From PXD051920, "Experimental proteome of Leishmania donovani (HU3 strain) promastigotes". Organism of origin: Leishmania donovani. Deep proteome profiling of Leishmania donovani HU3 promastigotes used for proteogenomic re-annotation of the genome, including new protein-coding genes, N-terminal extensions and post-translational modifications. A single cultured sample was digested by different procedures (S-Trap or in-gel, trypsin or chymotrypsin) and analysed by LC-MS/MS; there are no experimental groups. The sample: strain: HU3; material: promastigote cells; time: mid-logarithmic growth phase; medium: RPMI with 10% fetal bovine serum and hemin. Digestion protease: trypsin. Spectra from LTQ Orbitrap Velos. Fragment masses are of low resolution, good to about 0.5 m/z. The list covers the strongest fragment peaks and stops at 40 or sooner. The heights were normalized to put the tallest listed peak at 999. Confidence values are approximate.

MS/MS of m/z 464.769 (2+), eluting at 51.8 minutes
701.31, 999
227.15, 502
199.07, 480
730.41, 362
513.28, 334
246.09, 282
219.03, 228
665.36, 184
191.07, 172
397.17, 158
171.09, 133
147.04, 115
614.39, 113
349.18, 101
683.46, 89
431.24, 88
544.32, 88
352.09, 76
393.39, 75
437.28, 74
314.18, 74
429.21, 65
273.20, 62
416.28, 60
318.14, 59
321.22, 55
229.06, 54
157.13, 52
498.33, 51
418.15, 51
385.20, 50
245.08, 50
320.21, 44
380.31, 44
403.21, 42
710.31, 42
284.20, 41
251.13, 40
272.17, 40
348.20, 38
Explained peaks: 246.09 -> y2 +AR, 431.24 -> y4 +NA, 544.32 -> y5 +L, 730.41 -> y7 +DA, 199.07 -> b2 +VV, 314.18 -> b3 +D, 385.20 -> b4 +A, 498.33 -> b5 +L, 683.46 -> b7 +NA, 157.13 -> y1-H2O, 229.06 -> y2-NH3, 665.36 -> b7-H2O, 171.09 -> a2
Best hit: VVDALNAAR [80%]; LLSTPSGPR selected as M+1 [10%]
Observed mass: 927.523 Da